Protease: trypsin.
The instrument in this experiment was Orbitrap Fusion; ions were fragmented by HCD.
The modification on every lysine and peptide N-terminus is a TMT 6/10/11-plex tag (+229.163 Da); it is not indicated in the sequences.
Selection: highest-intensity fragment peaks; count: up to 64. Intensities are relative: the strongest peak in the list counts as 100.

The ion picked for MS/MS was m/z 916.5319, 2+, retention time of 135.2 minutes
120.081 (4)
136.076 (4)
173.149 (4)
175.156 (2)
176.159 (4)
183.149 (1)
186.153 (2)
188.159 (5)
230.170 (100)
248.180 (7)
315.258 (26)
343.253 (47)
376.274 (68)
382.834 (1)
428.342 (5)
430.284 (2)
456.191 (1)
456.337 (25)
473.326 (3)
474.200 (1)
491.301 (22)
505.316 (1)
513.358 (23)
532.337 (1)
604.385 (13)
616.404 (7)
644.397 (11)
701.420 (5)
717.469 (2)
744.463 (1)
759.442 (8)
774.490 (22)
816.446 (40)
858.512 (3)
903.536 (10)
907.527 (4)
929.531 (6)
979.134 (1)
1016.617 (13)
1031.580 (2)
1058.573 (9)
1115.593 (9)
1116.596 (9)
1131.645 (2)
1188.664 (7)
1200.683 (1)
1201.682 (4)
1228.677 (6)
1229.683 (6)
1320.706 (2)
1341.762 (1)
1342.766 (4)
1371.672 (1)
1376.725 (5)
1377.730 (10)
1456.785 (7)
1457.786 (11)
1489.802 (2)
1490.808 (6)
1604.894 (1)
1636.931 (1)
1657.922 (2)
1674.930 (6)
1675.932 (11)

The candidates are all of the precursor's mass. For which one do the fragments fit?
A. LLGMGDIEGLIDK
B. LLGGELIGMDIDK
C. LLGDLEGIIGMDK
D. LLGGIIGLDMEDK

A, sequence LLGMGDIEGLIDK. The b and y ion matches total 23 for A, 11 for B, 9 for C and 9 for D.

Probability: 0.99
Peak labels: 230.17: whole tag; 315.26: a1; 343.25: b1; 376.27: y1; 428.34: a2; 456.34: b2; 491.30: y2; 513.36: b3; 604.39: y3; 616.40: a4; 644.40: b4; 701.42: b5; 717.47: y4; 774.49: y5; 816.45: b6; 903.54: y6; 907.53: p-H2O(2+); 929.53: b7; 1016.62: y7; 1058.57: b8; 1115.59: b9; 1116.60: b9+i; 1131.65: y8; 1188.66: y9; 1200.68: a10; 1228.68: b10; 1229.68: b10+i; 1341.76: b11; 1376.73: y11; 1456.79: b12; 1457.79: b12+i; 1489.80: y12